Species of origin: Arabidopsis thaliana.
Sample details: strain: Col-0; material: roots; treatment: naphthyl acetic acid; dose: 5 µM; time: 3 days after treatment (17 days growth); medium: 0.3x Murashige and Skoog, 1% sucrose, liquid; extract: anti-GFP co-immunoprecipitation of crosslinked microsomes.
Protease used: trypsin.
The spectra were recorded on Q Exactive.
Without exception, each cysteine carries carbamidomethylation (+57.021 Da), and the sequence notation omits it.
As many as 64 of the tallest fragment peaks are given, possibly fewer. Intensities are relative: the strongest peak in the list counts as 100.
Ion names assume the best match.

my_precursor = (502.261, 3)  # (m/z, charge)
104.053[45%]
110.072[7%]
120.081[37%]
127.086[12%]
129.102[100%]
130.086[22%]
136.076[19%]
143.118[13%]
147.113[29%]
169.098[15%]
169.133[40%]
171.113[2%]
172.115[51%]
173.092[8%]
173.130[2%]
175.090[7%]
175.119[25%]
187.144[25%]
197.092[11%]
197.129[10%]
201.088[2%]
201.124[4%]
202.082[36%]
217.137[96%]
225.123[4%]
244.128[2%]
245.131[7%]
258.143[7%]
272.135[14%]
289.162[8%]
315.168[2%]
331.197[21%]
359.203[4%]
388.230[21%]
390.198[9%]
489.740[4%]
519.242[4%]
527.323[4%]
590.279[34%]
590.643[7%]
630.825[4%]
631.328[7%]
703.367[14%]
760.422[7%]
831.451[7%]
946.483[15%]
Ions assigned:
- y1 +K, 147.113
- y3 +NE, 390.198
- y4 +E, 519.242
- y5 +A, 590.279
- y6 +L, 703.367
- y7 +K, 831.451
- y8 +D, 946.483
- y11^2 +SNL, 630.825
- b2 +MI, 245.131
- y1-H2O, 129.102
- y1-NH3, 130.086
- y2-H2O, 258.143
- a2, 217.137
- internal ISN, 315.168
- M immonium, 104.053
Putative peptide: MISNLDKLAENEK
Estimated confidence: confident
Molecular formula: C63H109N17O23S | Matched intensity: 48% | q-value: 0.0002